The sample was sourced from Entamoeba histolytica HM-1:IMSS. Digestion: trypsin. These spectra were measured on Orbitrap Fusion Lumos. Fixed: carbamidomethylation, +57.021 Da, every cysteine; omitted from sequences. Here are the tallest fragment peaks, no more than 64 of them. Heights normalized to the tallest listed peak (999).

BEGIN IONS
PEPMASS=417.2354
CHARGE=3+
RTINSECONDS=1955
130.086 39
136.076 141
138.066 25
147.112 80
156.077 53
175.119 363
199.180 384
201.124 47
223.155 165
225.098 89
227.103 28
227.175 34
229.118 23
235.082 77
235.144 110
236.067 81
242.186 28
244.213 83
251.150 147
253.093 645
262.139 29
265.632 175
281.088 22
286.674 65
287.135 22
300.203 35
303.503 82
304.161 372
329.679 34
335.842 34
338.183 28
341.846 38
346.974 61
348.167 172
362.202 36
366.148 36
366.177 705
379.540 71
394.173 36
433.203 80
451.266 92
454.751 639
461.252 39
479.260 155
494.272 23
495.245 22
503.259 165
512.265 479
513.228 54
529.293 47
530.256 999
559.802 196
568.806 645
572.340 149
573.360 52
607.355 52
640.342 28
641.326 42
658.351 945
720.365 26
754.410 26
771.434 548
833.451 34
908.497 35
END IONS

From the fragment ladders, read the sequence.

In neutral form, the 3+ precursor at m/z 417.2354 has a mass of 1248.684 Da.

y fragments, read from the C-terminus, starting with one water and one proton (19.018):
y1 175.119: +156.101 = R
y2 304.161: +129.042 = E
y3 433.203: +129.042 = E
y4 530.256: +97.053 = P
y5 658.351: +128.095 = K
y6 771.434: +113.083 = L/I
y7 908.497: +137.063 = H
Final y -> MH+: 341.19 = an unassigned stretch

b series from the N-terminal end, starting value H+ (1.007):
b2 227.175: +226.168 = maybe L/I + L/I
b4 479.260: +252.085 = a gap consistent with D + H

The complement of y 908.497 lies 115.03 from b 227.175: D

Partial sequence: <226.168>DHLKPEER. I and L are not distinguished.

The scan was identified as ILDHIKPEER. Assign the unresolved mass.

226.168 Da is IL, whose residues add up to 226.168.
Calculated mass 1248.683 Da; observed 1248.684 Da.

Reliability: confident, 99%
Fragment matches:
- y4, 530.256
- y5, 658.351
- internal-LDH, 366.177
- y9²⁺, 568.806
- internal-DH, 253.093
- y7²⁺, 454.751
- y6, 771.434
- y8²⁺, 512.265
- a2, 199.180
- y2, 304.161
- y1, 175.119
- y9-H2O²⁺, 559.802
- y4²⁺, 265.632
- y8-H2O²⁺, 503.259
- internal-HI-CO, 223.155
- b4, 479.260
- internal-HI, 251.150
- a4, 451.266
- internal-DH-CO, 225.098
- y7³⁺, 303.503
- y3, 433.203
- y9³⁺, 379.540
- y4-NH3, 513.228
- internal-LD-CO, 201.124
- y5-NH3, 641.326
- b4-H2O, 461.252
- y8³⁺, 341.846
- y7, 908.497
- y5²⁺, 329.679
- b2, 227.175
- y5-H2O, 640.342
- internal-IK, 242.186
- internal-PE, 227.103
- y6-NH3, 754.410
- internal-LD, 229.118
- internal-DHIK, 494.272
- y2-NH3, 287.135